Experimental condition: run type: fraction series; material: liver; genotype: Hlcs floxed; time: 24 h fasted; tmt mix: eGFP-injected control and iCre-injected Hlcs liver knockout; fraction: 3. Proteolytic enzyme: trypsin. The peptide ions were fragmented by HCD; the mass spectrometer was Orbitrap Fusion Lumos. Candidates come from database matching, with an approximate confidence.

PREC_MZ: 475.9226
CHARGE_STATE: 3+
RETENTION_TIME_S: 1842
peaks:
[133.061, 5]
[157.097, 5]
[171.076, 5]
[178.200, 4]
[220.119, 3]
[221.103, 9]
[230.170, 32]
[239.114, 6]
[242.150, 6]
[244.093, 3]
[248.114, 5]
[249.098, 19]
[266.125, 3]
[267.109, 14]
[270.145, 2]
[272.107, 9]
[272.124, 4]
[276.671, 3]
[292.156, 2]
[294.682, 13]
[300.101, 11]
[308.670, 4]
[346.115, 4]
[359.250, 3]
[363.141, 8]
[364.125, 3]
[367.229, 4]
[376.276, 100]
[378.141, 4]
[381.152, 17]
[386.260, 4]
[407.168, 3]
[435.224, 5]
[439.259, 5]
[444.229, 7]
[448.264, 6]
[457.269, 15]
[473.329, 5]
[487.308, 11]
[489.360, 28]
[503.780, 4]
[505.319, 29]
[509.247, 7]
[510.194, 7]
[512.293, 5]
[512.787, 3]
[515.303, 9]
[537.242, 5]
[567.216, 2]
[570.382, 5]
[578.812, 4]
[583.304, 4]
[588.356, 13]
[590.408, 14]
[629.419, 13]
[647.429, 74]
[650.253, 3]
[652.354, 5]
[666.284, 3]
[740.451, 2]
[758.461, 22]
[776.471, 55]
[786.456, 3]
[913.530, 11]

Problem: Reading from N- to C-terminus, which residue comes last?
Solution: Lysine, written K.

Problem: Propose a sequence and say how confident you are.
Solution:
1) [Acetyl]-AGVDQHEGTIK[TMT6plex]	confident

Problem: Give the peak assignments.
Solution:
ion	m/z
y1 +K[TMT6plex]	376.276
y2 +I	489.360
y3 +T	590.408
y4 +G	647.429
y5 +E	776.471
y6 +H	913.530
y6^2	457.269
y8^2 +DQ	578.812
b2 +[Acetyl]-AG	171.076
b3 +V	270.145
y1-NH3	359.250
y4-H2O	629.419
y5-H2O	758.461
y6-H2O^2	448.264
y7-H2O^2	512.293
y7-NH3^2	512.787
a3	242.150
int GV	157.097
int HE-CO	239.114
int DQ	244.093
int HE-H2O	249.098
int QH	266.125
int HE	267.109
int GVD	272.124
int DQH	381.152
int DQHE	510.194
cleaved tag	230.170

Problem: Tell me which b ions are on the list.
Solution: b2 and b3.

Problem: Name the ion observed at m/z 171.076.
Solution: The ion observed at m/z 171.076 is b2. It represents the first 2 residues (AG), charge 1+.

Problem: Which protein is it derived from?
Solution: Putative protein-lysine deacylase ABHD14B (Abhd14b, E9QN99), residues 2 to 12.

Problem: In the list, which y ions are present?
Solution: y1, y2, y3, y4, y5, y6 and y8.